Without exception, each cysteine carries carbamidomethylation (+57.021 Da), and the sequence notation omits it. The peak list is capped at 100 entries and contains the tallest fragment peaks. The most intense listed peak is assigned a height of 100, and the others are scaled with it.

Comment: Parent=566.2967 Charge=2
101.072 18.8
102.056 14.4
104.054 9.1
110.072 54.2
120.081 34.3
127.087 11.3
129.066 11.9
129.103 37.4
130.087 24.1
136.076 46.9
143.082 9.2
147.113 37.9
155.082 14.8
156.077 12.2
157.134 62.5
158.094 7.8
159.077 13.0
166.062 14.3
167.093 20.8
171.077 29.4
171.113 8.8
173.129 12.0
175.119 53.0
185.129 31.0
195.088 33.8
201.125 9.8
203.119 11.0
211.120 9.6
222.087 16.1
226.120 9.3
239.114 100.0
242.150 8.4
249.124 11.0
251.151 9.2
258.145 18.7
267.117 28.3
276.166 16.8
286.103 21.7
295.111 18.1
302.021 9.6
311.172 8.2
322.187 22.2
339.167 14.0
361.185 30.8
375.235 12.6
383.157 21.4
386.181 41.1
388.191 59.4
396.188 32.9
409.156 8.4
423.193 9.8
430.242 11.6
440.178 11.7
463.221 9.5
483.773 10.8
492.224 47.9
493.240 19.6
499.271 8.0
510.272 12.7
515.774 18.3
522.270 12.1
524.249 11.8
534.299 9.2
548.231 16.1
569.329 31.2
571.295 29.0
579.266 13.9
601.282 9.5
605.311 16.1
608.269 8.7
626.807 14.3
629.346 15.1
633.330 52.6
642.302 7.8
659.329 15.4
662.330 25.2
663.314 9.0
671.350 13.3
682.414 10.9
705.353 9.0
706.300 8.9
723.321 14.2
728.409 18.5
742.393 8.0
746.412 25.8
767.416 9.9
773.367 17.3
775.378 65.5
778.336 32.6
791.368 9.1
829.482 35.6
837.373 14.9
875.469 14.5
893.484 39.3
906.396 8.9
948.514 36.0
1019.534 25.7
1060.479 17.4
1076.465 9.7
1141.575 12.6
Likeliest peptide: THFLPLM[+15.9949]EK 99%
Monoisotopic mass: 1130.5794 Da
Matched intensity: 33%
Backbone bonds with an ion: 6 of 8
Source protein: Ryanodine receptor 2 (RYR2, Q92736)
Neutral mass: 1130.579 Da
Order not shown by the fragments: P5-L6, M7-E8
Fragment matches:
239.114  b2+
110.072  imm H
633.330  y5+
386.181  b3+
893.484  y7+
147.113  y1+
129.103  y1-H2O+
829.482  y7-CH4SO+
120.081  imm F
569.329  y5-CH4SO+
746.412  y6+
130.087  y1-NH3+
493.240  b8++
258.145  y2-H2O+
728.409  y6-H2O+
515.774  y8++
875.469  y7-H2O+
102.056  imm E
682.414  y6-CH4SO+
483.773  y8-CH4SO++
423.193  y3+
211.120  a2+
534.299  precursor-CH4SO++
104.054  imm M
499.271  b4+

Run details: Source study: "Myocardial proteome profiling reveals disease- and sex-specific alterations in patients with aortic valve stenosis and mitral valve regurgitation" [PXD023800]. Organism of origin: Homo sapiens. Experimental condition: run type: pooled QC; method: Q Exactive HF-X, label-free data-dependent acquisition, unfractionated. Protease for the digest: trypsin. Fragmentation | HCD.